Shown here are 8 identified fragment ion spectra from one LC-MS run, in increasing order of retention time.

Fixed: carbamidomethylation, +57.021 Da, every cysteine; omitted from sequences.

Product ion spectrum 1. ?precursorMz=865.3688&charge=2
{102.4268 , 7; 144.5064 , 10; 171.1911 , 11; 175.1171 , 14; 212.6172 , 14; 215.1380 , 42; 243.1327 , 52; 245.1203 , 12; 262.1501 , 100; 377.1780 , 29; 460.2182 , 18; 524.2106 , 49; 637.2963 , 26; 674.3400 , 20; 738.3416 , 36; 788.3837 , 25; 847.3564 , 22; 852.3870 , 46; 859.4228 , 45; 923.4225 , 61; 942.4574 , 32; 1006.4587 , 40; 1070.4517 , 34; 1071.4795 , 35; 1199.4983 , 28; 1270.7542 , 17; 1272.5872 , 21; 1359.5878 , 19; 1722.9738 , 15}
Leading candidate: LESSNEM[Oxidation]ANTIM[Oxidation]DSR (almost certain)
Modified residues: oxidation on M7 and oxidation on M12
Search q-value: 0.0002
Order not shown by the fragments: L1-E2, S3-N5
Peak identities: 262.1501 = y2; 923.4225 = y8; 243.1327 = b2; 524.2106 = y4; 852.3870 = y7; 859.4228 = y8-CH4SO; 215.1380 = a2; 1006.4587 = y9-CH4SO; 738.3416 = y6; 1070.4517 = y9; 377.1780 = y3; 1199.4983 = y10; 637.2963 = y5; 788.3837 = y7-CH4SO; 674.3400 = y6-CH4SO; 175.1171 = y1; 245.1203 = y2-NH3

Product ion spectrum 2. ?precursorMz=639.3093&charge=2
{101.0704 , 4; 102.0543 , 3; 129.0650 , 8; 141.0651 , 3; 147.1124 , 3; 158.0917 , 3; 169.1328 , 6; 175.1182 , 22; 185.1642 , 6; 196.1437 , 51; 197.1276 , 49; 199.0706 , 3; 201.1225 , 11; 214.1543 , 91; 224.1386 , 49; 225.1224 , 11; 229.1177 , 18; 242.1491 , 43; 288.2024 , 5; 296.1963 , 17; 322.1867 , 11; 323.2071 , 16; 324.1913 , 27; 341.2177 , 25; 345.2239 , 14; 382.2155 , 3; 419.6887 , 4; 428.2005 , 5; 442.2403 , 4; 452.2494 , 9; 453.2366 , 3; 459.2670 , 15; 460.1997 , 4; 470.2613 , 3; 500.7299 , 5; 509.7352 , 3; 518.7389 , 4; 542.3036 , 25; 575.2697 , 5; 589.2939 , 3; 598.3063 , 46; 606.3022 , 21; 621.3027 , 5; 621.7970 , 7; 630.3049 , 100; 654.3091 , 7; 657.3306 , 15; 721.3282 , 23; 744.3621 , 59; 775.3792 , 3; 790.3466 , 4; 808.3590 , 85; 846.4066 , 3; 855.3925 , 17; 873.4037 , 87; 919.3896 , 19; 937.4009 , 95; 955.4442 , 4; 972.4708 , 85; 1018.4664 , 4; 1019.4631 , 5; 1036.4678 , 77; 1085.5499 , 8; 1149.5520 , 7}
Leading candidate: QLVESDM[Oxidation]NGLR (almost certain)
Modified residues: oxidation on M7
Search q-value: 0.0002
Order not shown by the fragments: none
Peak identities: 630.3049 = parent-H2O²⁺; 937.4009 = y8; 214.1543 = a2; 873.4037 = y8-CH4SO; 972.4708 = y9-CH4SO; 808.3590 = y7; 1036.4678 = y9; 744.3621 = y7-CH4SO; 224.1386 = b2-H2O; 242.1491 = b2; 324.1913 = b3-NH3; 341.2177 = b3; 542.3036 = y5-CH4SO; 721.3282 = y6; 175.1182 = y1; 606.3022 = y5; 919.3896 = y8-H2O; 229.1177 = int VE; 323.2071 = b3-H2O; 459.2670 = y4; 657.3306 = y6-CH4SO; 345.2239 = y3; 201.1225 = int VE-CO; 225.1224 = b2-NH3; 452.2494 = b4-H2O; 1085.5499 = y10-CH4SO; 1149.5520 = y10; 654.3091 = b6-H2O; 1019.4631 = y9-H2O M+1; 288.2024 = y2; 790.3466 = y7-H2O; 518.7389 = y9²⁺; 442.2403 = y4-NH3; 1018.4664 = y9-H2O; 460.1997 = y8-H2O²⁺; 101.0704 = a1; 470.2613 = b4; 509.7352 = y9-H2O²⁺; 453.2366 = b4-NH3; 102.0543 = immonium E; 158.0917 = y1-NH3

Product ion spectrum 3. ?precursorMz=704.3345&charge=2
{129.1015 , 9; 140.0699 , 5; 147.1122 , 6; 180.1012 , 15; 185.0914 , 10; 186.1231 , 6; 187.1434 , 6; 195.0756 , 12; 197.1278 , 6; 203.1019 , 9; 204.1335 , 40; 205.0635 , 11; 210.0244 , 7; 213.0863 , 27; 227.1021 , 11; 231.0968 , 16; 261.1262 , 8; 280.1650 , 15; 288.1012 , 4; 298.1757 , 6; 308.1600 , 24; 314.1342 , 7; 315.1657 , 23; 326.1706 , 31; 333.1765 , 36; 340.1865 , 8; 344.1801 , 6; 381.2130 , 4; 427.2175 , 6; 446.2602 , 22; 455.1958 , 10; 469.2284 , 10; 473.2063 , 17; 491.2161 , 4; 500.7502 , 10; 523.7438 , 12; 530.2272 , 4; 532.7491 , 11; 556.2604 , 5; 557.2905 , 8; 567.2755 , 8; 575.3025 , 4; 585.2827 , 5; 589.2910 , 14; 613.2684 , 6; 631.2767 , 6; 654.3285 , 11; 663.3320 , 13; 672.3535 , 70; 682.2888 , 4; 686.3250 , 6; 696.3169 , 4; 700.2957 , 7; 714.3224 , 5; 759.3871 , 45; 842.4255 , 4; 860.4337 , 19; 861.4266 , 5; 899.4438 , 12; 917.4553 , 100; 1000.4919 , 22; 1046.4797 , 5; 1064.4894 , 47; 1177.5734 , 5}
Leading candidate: ETIM[Oxidation]GTSPEIEGK (almost certain)
Modified residues: oxidation on M4
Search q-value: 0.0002
Order not shown by the fragments: E1-T2
Peak identities: 917.4553 = y9; 672.3535 = y6; 1064.4894 = y10; 759.3871 = y7; 204.1335 = y2; 333.1765 = y3; 326.1706 = b3-H2O; 213.0863 = b2-H2O; 315.1657 = y3-H2O; 446.2602 = y4; 1000.4919 = y10-CH4SO; 860.4337 = y8; 473.2063 = b4-H2O; 231.0968 = b2; 589.2910 = y11²⁺; 899.4438 = y9-H2O; 523.7438 = y10-H2O²⁺; 205.0635 = int M[Oxidation]G; 227.1021 = int PE; 532.7491 = y10²⁺; 469.2284 = int PEIE; 185.0914 = int SP; 500.7502 = y10-CH4SO²⁺; 203.1019 = a2; 129.1015 = y1-H2O; 261.1262 = int IM[Oxidation]; 557.2905 = y5-H2O; 340.1865 = int PEI; 314.1342 = int SPE; 147.1122 = y1; 186.1231 = y2-H2O; 344.1801 = b3; 427.2175 = b4-CH4SO; 631.2767 = b6-H2O; 585.2827 = b6-CH4SO; 1177.5734 = y11; 1046.4797 = y10-H2O; 842.4255 = y8-H2O; 491.2161 = b4; 530.2272 = b5-H2O; 575.3025 = y5

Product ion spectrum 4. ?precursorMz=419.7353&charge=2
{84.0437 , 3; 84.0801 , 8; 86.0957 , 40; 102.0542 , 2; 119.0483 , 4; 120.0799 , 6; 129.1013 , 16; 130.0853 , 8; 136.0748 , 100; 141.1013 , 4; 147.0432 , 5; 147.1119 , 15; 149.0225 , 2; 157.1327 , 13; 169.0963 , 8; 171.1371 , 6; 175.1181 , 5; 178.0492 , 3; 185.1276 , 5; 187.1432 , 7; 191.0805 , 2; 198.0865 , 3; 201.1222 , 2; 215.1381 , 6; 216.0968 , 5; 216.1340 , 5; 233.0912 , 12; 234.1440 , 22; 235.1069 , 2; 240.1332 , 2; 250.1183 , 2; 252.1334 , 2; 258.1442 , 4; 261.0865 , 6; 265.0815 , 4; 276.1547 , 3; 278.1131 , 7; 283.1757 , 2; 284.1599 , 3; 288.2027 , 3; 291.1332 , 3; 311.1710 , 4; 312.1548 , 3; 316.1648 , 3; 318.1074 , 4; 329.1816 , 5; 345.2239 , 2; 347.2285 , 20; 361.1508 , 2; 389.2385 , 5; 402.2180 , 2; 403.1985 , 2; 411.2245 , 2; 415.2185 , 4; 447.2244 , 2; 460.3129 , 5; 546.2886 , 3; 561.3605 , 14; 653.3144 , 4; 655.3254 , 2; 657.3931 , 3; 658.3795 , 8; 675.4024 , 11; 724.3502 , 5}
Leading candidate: YNTILSK (almost certain)
Modified residues: none
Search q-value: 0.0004
Order not shown by the fragments: none
Peak identities: 136.0748 = immonium Y; 86.0957 = immonium L/I; 234.1440 = y2; 347.2285 = y3; 129.1013 = y1-H2O; 147.1119 = y1; 561.3605 = y5; 675.4024 = y6; 84.0801 = immonium K-NH3; 658.3795 = y6-NH3; 130.0853 = y1-NH3; 187.1432 = int TI-CO; 278.1131 = b2; 215.1381 = int TI; 261.0865 = b2-NH3; 460.3129 = y4; 216.1340 = y2-H2O; 216.0968 = int NT; 329.1816 = int NTI; 311.1710 = int NTI-H2O; 198.0865 = int NT-H2O; 657.3931 = y6-H2O; 250.1183 = a2; 201.1222 = int LS; 361.1508 = b3-H2O; 411.2245 = parent-NH3²⁺

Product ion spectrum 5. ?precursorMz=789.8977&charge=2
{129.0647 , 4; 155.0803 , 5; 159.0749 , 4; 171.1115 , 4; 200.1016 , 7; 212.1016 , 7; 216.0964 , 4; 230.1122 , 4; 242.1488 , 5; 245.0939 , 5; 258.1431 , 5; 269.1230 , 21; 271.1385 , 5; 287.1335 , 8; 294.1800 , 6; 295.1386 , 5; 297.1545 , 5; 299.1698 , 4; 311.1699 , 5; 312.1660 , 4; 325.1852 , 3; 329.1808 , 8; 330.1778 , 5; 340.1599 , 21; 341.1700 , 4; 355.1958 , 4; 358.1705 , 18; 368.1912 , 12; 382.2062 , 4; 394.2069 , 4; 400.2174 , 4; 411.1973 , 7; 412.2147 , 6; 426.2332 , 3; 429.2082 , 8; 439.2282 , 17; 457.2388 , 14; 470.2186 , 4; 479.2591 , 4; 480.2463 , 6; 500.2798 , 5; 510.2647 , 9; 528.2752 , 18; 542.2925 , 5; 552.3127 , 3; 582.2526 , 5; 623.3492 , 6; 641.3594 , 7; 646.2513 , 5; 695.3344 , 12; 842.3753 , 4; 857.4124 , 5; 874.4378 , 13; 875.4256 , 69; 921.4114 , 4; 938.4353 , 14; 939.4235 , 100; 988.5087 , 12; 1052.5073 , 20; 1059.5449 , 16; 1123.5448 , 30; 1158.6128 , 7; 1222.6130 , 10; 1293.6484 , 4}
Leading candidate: GAASAVAIPM[Oxidation]SQGQFK (almost certain)
Modified residues: oxidation on M10
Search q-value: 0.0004
Order not shown by the fragments: G1-A2, P9-Q12, G13-Q14, F15-K16
Peak identities: 340.1599 = b5-H2O; 269.1230 = b4-H2O; 528.2752 = b7; 358.1705 = b5; 439.2282 = b6-H2O; 938.4353 = y8; 457.2388 = b6; 874.4378 = y8-CH4SO; 510.2647 = b7-H2O; 287.1335 = b4; 329.1808 = int ASAV; 200.1016 = b3; 641.3594 = b8; 212.1016 = int AAS-H2O; 294.1800 = y2; 623.3492 = b8-H2O; 242.1488 = int AVA; 330.1778 = a5; 258.1431 = int SAV; 500.2798 = a7; 230.1122 = int AAS; 479.2591 = y4; 921.4114 = y8-NH3; 129.0647 = b2

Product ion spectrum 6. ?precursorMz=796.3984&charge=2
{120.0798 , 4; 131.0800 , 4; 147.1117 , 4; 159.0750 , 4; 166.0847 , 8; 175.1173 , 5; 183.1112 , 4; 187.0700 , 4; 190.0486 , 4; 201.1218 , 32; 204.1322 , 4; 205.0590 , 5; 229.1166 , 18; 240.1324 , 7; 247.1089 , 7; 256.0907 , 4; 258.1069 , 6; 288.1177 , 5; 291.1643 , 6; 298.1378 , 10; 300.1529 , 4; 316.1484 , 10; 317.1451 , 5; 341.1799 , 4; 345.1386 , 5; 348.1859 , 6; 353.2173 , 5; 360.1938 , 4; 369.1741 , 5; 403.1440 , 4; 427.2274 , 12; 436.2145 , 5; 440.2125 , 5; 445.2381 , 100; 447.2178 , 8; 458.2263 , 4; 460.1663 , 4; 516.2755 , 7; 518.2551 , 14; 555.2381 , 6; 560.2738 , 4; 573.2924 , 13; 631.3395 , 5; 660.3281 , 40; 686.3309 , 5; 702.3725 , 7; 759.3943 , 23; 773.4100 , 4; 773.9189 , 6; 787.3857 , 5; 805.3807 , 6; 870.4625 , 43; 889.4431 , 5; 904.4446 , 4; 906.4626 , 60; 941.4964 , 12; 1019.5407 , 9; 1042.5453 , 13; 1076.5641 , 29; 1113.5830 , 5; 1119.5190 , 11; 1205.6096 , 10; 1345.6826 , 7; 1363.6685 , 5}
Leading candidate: LDSAEGIFVSGAPGSGK (almost certain)
Modified residues: none
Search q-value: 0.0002
Order not shown by the fragments: L1-D2
Peak identities: 445.2381 = y5; 906.4626 = y10; 660.3281 = y8; 201.1218 = a2; 1076.5641 = y12; 759.3943 = y9; 229.1166 = b2; 573.2924 = y7; 427.2274 = y5-H2O; 316.1484 = b3; 298.1378 = b3-H2O; 1205.6096 = y13; 1019.5407 = y11; 447.2178 = int EGIF; 516.2755 = y6; 291.1643 = y3; 555.2381 = b6-H2O; 348.1859 = y4; 258.1069 = int AEG; 686.3309 = b7; 288.1177 = int SAE; 345.1386 = int SAEG; 369.1741 = b4-H2O; 787.3857 = parent-H2O²⁺; 889.4431 = y10-NH3; 1363.6685 = y15; 120.0798 = immonium F; 159.0750 = int SA; 300.1529 = int EGI; 403.1440 = int DSAE; 204.1322 = y2; 147.1117 = y1; 131.0800 = int SA-CO; 187.0700 = int EG

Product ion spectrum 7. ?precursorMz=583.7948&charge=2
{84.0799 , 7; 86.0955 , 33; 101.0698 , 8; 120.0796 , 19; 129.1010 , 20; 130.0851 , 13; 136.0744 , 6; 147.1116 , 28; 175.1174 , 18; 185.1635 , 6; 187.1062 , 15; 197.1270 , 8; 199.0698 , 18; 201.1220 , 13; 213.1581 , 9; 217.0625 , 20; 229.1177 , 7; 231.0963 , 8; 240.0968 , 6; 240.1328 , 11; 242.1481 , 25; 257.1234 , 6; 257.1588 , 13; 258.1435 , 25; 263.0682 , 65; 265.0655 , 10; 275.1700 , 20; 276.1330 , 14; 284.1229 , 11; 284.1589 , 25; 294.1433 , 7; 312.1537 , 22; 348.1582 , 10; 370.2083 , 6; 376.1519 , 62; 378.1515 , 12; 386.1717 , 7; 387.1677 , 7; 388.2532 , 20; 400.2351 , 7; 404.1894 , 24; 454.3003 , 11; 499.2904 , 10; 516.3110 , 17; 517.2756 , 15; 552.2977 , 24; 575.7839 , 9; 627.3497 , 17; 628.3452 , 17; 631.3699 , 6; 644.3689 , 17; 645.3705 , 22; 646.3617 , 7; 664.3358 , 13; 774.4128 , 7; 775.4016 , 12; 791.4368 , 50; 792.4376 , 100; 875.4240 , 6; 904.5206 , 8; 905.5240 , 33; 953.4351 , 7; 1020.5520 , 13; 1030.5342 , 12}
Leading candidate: M[Oxidation]DIFQQLQK (almost certain)
Modified residues: oxidation on M1
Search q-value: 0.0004
Order not shown by the fragments: M1-D2
Peak identities: 263.0682 = b2; 376.1519 = b3; 791.4368 = y6; 86.0955 = immonium L/I; 147.1116 = y1; 258.1435 = y2-NH3; 404.1894 = int FQQ; 312.1537 = b3-CH4SO; 129.1010 = y1-H2O; 275.1700 = y2; 388.2532 = y3; 120.0796 = immonium F; 199.0698 = b2-CH4SO; 516.3110 = y4; 644.3689 = y5; 517.2756 = int IFQQ; 130.0851 = y1-NH3; 257.1588 = y2-H2O; 348.1582 = a3; 101.0698 = immonium Q; 904.5206 = y7; 774.4128 = y6-NH3; 84.0799 = immonium K-NH3; 370.2083 = int QQL

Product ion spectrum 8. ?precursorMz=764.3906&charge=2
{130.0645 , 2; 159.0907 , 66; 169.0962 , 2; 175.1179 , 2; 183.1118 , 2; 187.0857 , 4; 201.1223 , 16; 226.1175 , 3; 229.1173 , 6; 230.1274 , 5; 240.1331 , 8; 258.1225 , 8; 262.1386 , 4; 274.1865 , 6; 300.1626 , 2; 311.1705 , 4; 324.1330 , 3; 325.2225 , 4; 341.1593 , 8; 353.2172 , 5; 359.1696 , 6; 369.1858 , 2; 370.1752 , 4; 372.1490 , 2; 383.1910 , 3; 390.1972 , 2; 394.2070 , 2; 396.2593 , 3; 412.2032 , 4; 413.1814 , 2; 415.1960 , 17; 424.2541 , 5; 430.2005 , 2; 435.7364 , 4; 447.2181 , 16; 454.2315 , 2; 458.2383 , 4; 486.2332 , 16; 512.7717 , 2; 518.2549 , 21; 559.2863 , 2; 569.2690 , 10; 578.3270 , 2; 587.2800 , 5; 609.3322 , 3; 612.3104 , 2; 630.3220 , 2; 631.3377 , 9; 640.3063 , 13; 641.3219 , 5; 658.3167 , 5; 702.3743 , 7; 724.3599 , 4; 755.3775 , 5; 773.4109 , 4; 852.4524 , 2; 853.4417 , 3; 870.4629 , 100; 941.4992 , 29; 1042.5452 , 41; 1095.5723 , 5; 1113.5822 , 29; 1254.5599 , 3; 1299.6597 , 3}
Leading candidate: DLWATAPAAIAGQDK (almost certain)
Modified residues: none
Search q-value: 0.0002
Order not shown by the fragments: D1-L2, D14-K15
Peak identities: 870.4629 = y9; 159.0907 = immonium W; 1042.5452 = y11; 941.4992 = y10; 1113.5822 = y12; 518.2549 = y5; 415.1960 = b3; 486.2332 = b4; 447.2181 = y4; 201.1223 = a2; 640.3063 = b6-H2O; 569.2690 = b5-H2O; 631.3377 = y6; 240.1331 = int APA; 258.1225 = int WA; 341.1593 = int WAT-H2O; 702.3743 = y7; 359.1696 = int WAT; 229.1173 = b2; 353.2172 = int PAAI; 1095.5723 = y12-H2O; 424.2541 = int PAAIA; 230.1274 = int WA-CO; 587.2800 = b5; 658.3167 = b6; 262.1386 = y2; 773.4109 = y8; 435.7364 = y9²⁺; 458.2383 = a4; 311.1705 = int APAA; 853.4417 = y9-NH3; 1299.6597 = y13; 169.0962 = int AP; 852.4524 = y9-H2O; 390.1972 = y3; 512.7717 = y11-H2O²⁺; 559.2863 = a5; 372.1490 = int AGQD; 630.3220 = a6

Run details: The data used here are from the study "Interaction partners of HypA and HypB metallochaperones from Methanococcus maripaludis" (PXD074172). The biological material was derived from Methanococcus maripaludis. Experimental condition: material: Strep-Tactin affinity-purified protein complexes. The protease used was trypsin. Spectra from Orbitrap Fusion Lumos.